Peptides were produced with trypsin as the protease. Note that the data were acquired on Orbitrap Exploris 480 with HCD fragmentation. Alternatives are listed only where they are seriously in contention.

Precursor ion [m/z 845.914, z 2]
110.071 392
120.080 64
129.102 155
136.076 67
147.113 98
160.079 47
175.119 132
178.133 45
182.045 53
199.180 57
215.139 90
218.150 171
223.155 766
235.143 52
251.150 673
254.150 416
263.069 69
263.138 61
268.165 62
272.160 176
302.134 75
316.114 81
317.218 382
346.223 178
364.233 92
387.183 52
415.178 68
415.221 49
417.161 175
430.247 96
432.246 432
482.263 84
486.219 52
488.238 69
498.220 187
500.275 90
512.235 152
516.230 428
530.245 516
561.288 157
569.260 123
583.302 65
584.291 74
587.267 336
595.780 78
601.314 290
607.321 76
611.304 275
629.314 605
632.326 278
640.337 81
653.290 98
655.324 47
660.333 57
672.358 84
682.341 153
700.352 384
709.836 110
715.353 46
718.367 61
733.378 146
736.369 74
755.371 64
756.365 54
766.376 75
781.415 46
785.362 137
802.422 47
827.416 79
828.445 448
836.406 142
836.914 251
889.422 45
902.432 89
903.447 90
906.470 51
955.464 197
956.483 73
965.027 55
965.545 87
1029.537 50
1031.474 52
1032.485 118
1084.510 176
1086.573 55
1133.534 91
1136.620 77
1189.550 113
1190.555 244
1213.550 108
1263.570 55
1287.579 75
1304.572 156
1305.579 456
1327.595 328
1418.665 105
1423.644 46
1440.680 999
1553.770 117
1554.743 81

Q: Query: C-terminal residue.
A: Arginine [R].

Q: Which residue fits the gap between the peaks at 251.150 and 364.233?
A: Gap of 113.083 observed, consistent with residue mass 113.084 for leucine or isoleucine (L/I).

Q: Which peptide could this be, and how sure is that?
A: {"HILNEEGLGTSYMAR": 0.99}

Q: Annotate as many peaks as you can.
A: 110.071 = immonium H, 136.076 = immonium Y, 175.119 = y1, 223.155 = a2, 251.150 = b2, 316.114 = internal-EEG, 346.223 = b3-H2O, 364.233 = b3, 486.219 = internal-LNEE, 607.321 = b5, 736.369 = b6, 785.362 = y7, 836.914 = p-H2O(2+), 906.470 = b8, 955.464 = y9, 1084.510 = y10, 1213.550 = y11, 1327.595 = y12, 1423.644 = y13-NH3, 1440.680 = y13, 1553.770 = y14
Another precursor seems to contribute: GTLIDGTEFDSSYKR/2 at m/z 844.91, with 272.160 = b3, 500.275 = b5, 755.371 = y6, 902.432 = y7, 1031.474 = y8, 1189.550 = y10, 1304.572 = y11